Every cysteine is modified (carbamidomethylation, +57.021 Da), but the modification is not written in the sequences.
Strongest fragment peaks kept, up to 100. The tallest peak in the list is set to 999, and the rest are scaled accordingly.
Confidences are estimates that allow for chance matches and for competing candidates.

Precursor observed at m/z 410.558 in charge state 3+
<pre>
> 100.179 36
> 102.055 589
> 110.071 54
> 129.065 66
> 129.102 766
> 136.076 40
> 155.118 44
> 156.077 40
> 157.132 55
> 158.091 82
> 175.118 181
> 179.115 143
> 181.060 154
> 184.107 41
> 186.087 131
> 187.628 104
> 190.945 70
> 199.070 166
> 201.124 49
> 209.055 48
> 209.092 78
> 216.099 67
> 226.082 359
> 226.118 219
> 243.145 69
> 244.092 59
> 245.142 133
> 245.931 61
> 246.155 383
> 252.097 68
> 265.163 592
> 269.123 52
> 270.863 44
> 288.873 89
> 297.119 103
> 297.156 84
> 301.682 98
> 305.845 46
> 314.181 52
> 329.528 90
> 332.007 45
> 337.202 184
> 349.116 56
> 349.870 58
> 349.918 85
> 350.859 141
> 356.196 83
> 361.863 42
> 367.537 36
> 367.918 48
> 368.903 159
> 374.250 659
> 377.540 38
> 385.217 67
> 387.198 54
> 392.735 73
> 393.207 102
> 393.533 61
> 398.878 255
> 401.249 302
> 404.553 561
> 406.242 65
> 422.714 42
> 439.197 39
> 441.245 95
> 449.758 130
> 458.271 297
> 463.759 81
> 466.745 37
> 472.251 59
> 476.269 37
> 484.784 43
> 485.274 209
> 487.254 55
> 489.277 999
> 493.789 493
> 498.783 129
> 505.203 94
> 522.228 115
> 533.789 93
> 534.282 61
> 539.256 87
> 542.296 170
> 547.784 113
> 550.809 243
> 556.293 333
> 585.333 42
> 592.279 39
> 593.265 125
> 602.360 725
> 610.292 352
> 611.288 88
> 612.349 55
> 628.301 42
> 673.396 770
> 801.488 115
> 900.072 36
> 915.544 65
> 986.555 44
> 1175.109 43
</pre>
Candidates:
1. ENANKALDKAR	99%
Measured neutral mass: 1228.652 Da
Order not shown by the fragments: none
Matched peaks: y1 +R at 175.118; y2 +A at 246.155; y3 +K at 374.250; y3++ at 187.628; y4 +D at 489.277; y4++ at 245.142; y5 +L at 602.360; y5++ at 301.682; y6 +A at 673.396; y6++ at 337.202; y7 +K at 801.488; y7++ at 401.249; y8++ +N at 458.271; y9++ +A at 493.789; y9+++ at 329.528; y10++ +N at 550.809; b2 +EN at 244.092; b6 at 628.301; y1-NH3 at 158.091; y3-NH3++ at 179.115; y4-NH3 at 472.251; y5-NH3 at 585.333; y7-NH3++ at 392.735; y8-NH3++ at 449.758; y9-H2O++ at 484.784; y9-NH3++ at 485.274; y10-NH3++ at 542.296; b2-H2O at 226.082; b3-H2O at 297.119; b5-H2O at 539.256; b6-H2O at 610.292; a1 at 102.055; a2 at 216.099; precursor-H2O+++ at 404.553; internal-NA at 186.087; internal-NK at 243.145; internal-ANK at 314.181; internal-ANKA at 385.217

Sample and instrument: Species sampled: Homo sapiens. Fragmentation used: HCD.